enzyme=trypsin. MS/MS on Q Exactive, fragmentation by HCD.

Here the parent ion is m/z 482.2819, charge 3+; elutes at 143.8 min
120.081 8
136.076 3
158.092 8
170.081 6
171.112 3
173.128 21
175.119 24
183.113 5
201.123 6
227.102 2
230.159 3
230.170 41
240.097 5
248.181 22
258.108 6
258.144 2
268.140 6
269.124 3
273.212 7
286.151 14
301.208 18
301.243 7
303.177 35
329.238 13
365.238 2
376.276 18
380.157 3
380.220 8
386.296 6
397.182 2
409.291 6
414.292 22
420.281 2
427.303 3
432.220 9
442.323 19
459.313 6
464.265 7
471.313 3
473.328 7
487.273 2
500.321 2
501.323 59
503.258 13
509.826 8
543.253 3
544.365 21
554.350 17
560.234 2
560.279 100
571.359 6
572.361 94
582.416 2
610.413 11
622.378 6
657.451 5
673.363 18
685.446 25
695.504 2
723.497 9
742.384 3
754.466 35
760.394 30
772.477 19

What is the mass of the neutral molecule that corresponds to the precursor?
Taking the proton mass 1.00728 off the m/z and then multiplying by 3 gives 1443.824 Da.

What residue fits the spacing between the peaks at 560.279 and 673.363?
Here the gap is 113.084, a match for leucine or isoleucine (L/I) with its residue mass of 113.084.

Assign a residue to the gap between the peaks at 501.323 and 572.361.
The peaks are 71.038 apart, matching alanine (A) with residue mass 71.037.

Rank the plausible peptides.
{"(tmt)-ALSALSLGAEQR": 0.99}

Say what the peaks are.
* 560.279 = y(5)
* 572.361 = b(4)
* 501.323 = b(3)
* 230.170 = cleaved tag
* 303.177 = y(2)
* 754.466 = b(6)-H2O
* 760.394 = y(7)
* 685.446 = b(5)
* 175.119 = y(1)
* 414.292 = b(2)
* 173.128 = int. LS-CO
* 544.365 = a(4)
* 772.477 = b(6)
* 301.208 = b(1)
* 673.363 = y(6)
* 554.350 = b(4)-H2O
* 286.151 = y(2)-NH3
* 503.258 = y(4)
* 432.220 = y(3)
* 158.092 = y(1)-NH3
* 273.212 = a(1)
* 473.328 = a(3)
* 386.296 = a(2)
* 258.108 = int. EQ
* 201.123 = int. LS
* 183.113 = int. LS-H2O
* 657.451 = a(5)
* 240.097 = int. EQ-H2O
* 543.253 = y(5)-NH3
* 742.384 = y(7)-H2O
* 171.112 = int. LG
* 258.144 = int. SLG

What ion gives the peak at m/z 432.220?
mz=432.220; ion=y(3); description=the last 3 residues (EQR), charge 1+